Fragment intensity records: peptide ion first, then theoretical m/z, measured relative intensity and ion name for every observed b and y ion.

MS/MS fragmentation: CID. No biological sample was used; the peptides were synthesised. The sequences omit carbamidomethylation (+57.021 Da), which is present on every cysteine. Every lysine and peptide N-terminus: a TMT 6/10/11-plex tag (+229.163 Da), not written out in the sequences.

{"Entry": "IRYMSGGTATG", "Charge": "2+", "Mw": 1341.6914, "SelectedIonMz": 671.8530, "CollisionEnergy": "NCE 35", "peak_list": [[248.124, 20, "y3"], [343.254, 50, "b1"], [406.193, 20, "y5"], [440.749, 40, "b5^2"], [463.215, 10, "y6"], [469.260, 50, "b6^2"], [497.771, 80, "b7^2"], [499.355, 100, "b2"], [500.729, 50, "y10^2"], [548.295, 410, "b8^2"], [550.247, 40, "y7"], [583.813, 1000, "b9^2"], [634.337, 740, "b10^2"], [662.419, 600, "b3"], [793.459, 90, "b4"], [844.351, 10, "y9"], [880.491, 30, "b5"], [937.513, 50, "b6"], [994.534, 50, "b7"], [1000.452, 80, "y10"], [1095.582, 110, "b8"], [1166.619, 160, "b9"]]}

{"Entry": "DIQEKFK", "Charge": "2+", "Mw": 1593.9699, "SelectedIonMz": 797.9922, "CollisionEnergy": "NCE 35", "peak_list": [[345.197, 140, "b1"], [376.276, 90, "y1"], [458.281, 50, "b2"], [505.326, 10, "y4^2"], [523.344, 100, "y2"], [536.824, 40, "b5^2"], [569.355, 50, "y5^2"], [586.340, 50, "b3"], [610.358, 130, "b6^2"], [625.897, 1000, "y6^2"], [715.382, 130, "b4"], [880.602, 140, "y3"], [1009.645, 60, "y4"], [1072.640, 80, "b5"], [1137.703, 80, "y5"], [1219.709, 80, "b6"], [1250.787, 90, "y6"]]}

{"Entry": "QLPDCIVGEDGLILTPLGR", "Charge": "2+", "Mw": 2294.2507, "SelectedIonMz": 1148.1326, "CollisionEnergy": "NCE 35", "peak_list": [[358.229, 210, "b1"], [442.277, 170, "y4"], [470.303, 10, "y9^2"], [471.313, 300, "b2"], [543.325, 80, "y5"], [568.366, 30, "b3"], [656.409, 80, "y6"], [683.393, 340, "b4"], [769.493, 120, "y7"], [843.423, 70, "b5"], [864.453, 50, "y16^2"], [882.577, 30, "y8"], [912.980, 10, "y17^2"], [939.599, 1000, "y9"], [956.507, 140, "b6"], [969.522, 40, "y18^2"], [1054.625, 200, "y10"], [1055.576, 270, "b7"], [1112.597, 100, "b8"], [1183.668, 40, "y11"], [1240.690, 380, "y12"], [1241.640, 160, "b9"], [1339.758, 200, "y13"], [1356.667, 800, "b10"], [1413.688, 80, "b11"], [1452.842, 40, "y14"], [1526.772, 100, "b12"], [1612.873, 560, "y15"], [1639.856, 100, "b13"], [1727.900, 50, "y16"], [1752.940, 150, "b14"], [1824.952, 580, "y17"], [1853.988, 80, "b15"], [1938.036, 150, "y18"]]}

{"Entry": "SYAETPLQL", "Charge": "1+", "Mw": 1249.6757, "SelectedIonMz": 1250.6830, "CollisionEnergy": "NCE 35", "peak_list": [[470.297, 30, "y4"], [480.266, 100, "b2"], [551.303, 150, "b3"], [571.345, 20, "y5"], [680.345, 520, "b4"], [781.393, 1000, "b5"], [878.446, 20, "b6"], [934.488, 20, "y8"], [991.530, 260, "b7"], [1119.588, 610, "b8"]]}

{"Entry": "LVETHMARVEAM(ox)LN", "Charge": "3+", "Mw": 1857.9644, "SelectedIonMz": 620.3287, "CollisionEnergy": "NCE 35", "peak_list": [[246.145, 42, "y2"], [393.180, 11, "y3"], [405.240, 105, "b5^2"], [442.323, 11, "b2"], [464.217, 42, "y4"], [470.760, 42, "b6^2"], [506.278, 21, "b7^2"], [571.365, 168, "b3"], [584.329, 95, "b8^2"], [593.260, 274, "y5"], [633.863, 32, "b9^2"], [644.810, 84, "y11^2"], [672.413, 42, "b4"], [698.384, 253, "b10^2"], [709.332, 11, "y12^2"], [733.903, 210, "b11^2"], [807.421, 1000, "b12^2"], [809.472, 21, "b5"], [848.429, 11, "y7"], [863.963, 684, "b13^2"], [919.467, 32, "y8"], [1011.549, 11, "b7"], [1050.507, 32, "y9"]]}

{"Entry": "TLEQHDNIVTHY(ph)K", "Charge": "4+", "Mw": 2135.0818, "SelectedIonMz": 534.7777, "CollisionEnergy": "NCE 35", "peak_list": [[188.642, 10, "y1^2"], [252.793, 40, "y3^3"], [319.498, 20, "y5^3"], [331.218, 50, "b1"], [376.276, 320, "y1"], [378.686, 540, "y3^2"], [395.207, 10, "y7^3"], [419.735, 300, "b5^2"], [429.210, 430, "y4^2"], [433.550, 40, "y8^3"], [444.302, 230, "b2"], [477.248, 450, "b6^2"], [478.744, 140, "y5^2"], [479.236, 990, "y9^3"], [506.602, 210, "b11^3"], [521.922, 400, "y10^3"], [573.345, 1000, "b3"], [587.612, 160, "b12^3"], [590.812, 360, "b8^2"], [592.307, 610, "y7^2"], [602.631, 20, "y12^3"], [619.305, 540, "y2"], [640.346, 320, "b9^2"], [649.821, 570, "y8^2"], [690.870, 50, "b10^2"], [701.403, 580, "b4"], [718.350, 360, "y9^2"], [756.364, 100, "y3"], [759.399, 20, "b11^2"], [838.462, 20, "b5"], [857.412, 110, "y4"], [956.480, 20, "y5"]]}

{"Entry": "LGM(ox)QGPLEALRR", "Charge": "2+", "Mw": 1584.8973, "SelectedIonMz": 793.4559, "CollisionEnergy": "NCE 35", "peak_list": [[331.220, 24, "y2"], [343.254, 95, "b1"], [400.276, 48, "b2"], [456.275, 48, "y8^2"], [515.341, 452, "y4"], [520.304, 24, "y9^2"], [547.311, 95, "b3"], [593.822, 48, "y10^2"], [622.332, 119, "y11^2"], [644.384, 48, "y5"], [675.370, 190, "b4"], [706.400, 357, "b11^2"], [732.391, 190, "b5"], [757.468, 214, "y6"], [854.521, 71, "y7"], [911.542, 143, "y8"], [942.528, 71, "b7"], [1039.601, 119, "y9"], [1071.571, 405, "b8"], [1142.608, 24, "b9"], [1255.692, 48, "b10"], [1411.793, 1000, "b11"]]}